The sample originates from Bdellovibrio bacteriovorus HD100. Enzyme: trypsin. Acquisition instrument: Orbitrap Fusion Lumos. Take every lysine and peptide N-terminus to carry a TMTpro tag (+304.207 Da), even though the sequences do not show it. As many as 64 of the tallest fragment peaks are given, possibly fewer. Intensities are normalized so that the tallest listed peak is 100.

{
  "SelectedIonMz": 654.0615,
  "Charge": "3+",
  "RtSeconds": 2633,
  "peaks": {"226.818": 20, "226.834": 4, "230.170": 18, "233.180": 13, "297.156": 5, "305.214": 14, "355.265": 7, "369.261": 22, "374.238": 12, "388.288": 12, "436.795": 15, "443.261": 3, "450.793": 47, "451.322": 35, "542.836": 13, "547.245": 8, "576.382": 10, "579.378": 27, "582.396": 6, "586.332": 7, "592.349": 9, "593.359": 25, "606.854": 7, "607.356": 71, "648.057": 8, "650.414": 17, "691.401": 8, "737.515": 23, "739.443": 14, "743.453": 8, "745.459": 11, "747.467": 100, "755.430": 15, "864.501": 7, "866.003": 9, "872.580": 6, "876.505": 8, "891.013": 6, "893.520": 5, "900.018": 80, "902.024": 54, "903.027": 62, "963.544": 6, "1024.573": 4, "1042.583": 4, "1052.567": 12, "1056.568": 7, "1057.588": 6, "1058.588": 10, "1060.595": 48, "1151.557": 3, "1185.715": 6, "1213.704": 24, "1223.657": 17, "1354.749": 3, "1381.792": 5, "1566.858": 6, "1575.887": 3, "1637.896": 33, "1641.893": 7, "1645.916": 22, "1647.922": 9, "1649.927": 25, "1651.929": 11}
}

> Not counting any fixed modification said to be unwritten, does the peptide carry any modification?
None.

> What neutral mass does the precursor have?
M = (m/z − 1.00728) × 3 = 1959.163 Da.

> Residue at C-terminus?
Lysine (K).

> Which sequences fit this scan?
KYPSEPAQK
Assignment confidence: confident, 99%

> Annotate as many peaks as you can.
y(4) = 747.47, b(5)++ = 607.36, y(7) = 1060.60, b(2)++ = 450.79, y(1) = 451.32, y(2) = 579.38, b(5) = 1213.70, b(1) = 737.52, b(1)++ = 369.26, y(8) = 1223.66, y(3) = 650.41, b(8)++ = 755.43, cleaved tag = 305.21, b(4)++ = 542.84, y(4)++ = 374.24, b(7)++ = 691.40, p-H2O+++ = 648.06, y(5) = 876.51, a(5) = 1185.72, y(6) = 963.54, a(2) = 872.58, int(PAQ) = 297.16, b(7) = 1381.79, y(7)-H2O = 1042.58